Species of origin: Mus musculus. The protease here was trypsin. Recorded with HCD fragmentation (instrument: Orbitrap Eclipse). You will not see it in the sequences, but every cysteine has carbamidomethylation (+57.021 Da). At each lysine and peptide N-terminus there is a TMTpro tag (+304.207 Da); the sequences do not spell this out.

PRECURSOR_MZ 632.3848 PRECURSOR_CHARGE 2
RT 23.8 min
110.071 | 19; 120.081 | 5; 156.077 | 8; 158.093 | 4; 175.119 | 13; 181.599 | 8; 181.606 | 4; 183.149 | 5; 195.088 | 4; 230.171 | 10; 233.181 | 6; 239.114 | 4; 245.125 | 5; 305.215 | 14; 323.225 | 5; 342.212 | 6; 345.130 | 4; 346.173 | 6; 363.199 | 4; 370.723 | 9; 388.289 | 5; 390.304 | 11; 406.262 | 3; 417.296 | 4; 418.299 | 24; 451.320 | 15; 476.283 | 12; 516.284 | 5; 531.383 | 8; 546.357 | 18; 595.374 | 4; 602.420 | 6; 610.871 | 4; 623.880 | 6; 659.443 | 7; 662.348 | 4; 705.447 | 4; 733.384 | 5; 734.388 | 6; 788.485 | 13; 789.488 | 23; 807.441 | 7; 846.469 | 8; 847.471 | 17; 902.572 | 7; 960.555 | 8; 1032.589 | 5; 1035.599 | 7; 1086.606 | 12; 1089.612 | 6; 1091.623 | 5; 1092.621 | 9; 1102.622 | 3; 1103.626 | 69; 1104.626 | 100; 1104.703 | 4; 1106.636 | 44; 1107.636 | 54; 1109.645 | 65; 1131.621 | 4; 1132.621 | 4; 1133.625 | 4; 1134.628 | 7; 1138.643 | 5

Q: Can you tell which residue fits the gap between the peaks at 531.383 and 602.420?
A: For a gap of 71.037, the match is alanine (A), with residue mass 71.037.

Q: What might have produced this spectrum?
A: {"LLAGEITSR": "99%"}

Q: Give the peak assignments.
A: 158.093 [y1-NH3]; 175.119 [y1]; 245.125 [y2-NH3]; 305.215 [intact tag]; 346.173 [y3-NH3]; 363.199 [y3]; 390.304 [a1]; 418.299 [b1]; 476.283 [y4]; 531.383 [b2]; 602.420 [b3]; 659.443 [b4]; 662.348 [y6]; 733.384 [y7]; 788.485 [b5]; 846.469 [y8]

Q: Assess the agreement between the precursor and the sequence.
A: The mass error is +2.5 ppm, as the calculated m/z is 632.3832.